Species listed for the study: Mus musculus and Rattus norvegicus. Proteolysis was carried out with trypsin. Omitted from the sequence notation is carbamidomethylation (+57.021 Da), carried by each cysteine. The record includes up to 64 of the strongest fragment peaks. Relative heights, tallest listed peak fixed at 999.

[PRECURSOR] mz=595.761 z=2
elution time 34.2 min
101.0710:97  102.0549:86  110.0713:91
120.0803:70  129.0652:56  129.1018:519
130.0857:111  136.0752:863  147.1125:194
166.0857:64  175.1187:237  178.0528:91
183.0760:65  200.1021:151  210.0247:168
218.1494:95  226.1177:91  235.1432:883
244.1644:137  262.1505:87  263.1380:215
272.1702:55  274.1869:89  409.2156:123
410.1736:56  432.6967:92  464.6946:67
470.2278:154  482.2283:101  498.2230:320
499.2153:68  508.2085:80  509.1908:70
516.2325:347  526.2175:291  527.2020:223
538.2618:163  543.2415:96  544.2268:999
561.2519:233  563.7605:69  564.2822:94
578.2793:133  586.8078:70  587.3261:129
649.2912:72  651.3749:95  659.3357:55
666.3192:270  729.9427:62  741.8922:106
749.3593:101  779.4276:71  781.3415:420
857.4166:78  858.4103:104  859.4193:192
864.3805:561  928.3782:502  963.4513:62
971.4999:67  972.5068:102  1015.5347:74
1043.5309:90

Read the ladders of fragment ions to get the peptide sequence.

The precursor m/z of 595.761 at charge 2+ translates to a neutral mass of 1189.507 Da.

Take water plus a proton (19.018) as the start and read the y series from the C-terminus:
y1 175.1187: +156.1009 = R
y2 262.1505: +87.0318 = S
y3 409.2156: +147.0651 = F
y4 538.2618: +129.0462 = E
y5 666.3192: +128.0574 = Q
y6 781.3415: +115.0223 = D
y7 928.3782: +147.0367 = M(+15.99)
MH+ minus the last y ion: 262.14 = possibly V + Y

b ions in order from the N-terminus, measured from a proton (1.007):
b2 263.1380: +262.1307 = possibly V + Y
b3 410.1736: +147.0356 = M(+15.99)

Together the steps give [262.1307]M[+15.9949]DQEFSR, with each open stretch written as its mass.

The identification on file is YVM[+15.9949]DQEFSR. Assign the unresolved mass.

YV accounts for the 262.1307 gap (calc. 262.132).
Total: 1189.507 Da calculated, 1189.507 Da from the precursor.

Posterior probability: 99%
Fragment assignments:
- y1, 175.1187
- y2, 262.1505
- y3, 409.2156
- y4, 538.2618
- y5, 666.3192
- y6, 781.3415
- y7, 928.3782
- y7(2+), 464.6946
- b2, 263.1380
- b3, 410.1736
- y5-NH3, 649.2912
- y7-CH4SO, 864.3805
- y7-CH4SO(2+), 432.6967
- y8-CH4SO, 963.4513
- a2, 235.1432
- p-CH4SO(2+), 563.7605
- Imm-Q, 101.0710
- Imm-E, 102.0549
- Imm-F, 120.0803
- Imm-Y, 136.0752